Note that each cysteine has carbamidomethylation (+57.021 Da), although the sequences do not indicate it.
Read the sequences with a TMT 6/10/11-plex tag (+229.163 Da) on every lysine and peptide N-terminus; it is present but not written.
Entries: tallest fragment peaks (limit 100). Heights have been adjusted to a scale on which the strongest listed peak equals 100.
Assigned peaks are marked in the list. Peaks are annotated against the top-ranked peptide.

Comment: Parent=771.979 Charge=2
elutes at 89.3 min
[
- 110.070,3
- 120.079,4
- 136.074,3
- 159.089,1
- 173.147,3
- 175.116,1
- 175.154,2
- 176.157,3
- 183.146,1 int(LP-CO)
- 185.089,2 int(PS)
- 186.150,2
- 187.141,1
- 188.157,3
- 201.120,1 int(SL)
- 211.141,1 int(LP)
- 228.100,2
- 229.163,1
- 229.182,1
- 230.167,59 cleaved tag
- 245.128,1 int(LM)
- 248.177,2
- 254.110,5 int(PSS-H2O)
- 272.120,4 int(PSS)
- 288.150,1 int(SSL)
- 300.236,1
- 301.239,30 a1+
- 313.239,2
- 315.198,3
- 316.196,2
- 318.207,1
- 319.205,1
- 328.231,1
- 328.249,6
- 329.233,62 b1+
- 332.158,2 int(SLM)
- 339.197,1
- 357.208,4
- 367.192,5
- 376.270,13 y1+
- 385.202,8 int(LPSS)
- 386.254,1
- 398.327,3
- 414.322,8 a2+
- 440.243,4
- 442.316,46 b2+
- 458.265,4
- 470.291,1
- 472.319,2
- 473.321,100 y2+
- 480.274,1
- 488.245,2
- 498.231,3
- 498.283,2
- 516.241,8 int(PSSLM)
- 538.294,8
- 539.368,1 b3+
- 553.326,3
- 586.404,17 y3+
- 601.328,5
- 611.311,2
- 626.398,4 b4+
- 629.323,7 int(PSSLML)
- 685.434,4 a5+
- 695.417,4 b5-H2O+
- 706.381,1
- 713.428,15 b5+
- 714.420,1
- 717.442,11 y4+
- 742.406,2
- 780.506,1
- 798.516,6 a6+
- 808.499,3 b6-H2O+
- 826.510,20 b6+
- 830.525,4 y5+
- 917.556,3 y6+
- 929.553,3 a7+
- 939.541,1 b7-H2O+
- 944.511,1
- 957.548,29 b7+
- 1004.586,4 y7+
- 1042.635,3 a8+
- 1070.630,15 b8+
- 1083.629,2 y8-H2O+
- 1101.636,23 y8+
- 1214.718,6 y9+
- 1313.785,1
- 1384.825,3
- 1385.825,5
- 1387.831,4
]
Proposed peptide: VLPSSLMLPK [high]
Modified residues: only the fixed ones
Matched intensity: 82%
Bond coverage: 9 of 9
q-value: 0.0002
Protein: Citramalyl-CoA lyase, mitochondrial (Clybl, Q8R4N0)
Organism: Mus musculus
Neutral mass: 1541.943 Da
Residues the ladder does not order: none

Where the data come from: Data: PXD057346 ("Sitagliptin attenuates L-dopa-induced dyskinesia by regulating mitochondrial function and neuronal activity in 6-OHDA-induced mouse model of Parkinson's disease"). Organism of origin: Mus musculus. Conditions of this sample: run type: fraction series; material: striatum; mixed conditions: vehicle + L-dopa and sitagliptin + L-dopa; fraction: fraction 09. Digestion: trypsin. Setup: Orbitrap Exploris 240, HCD.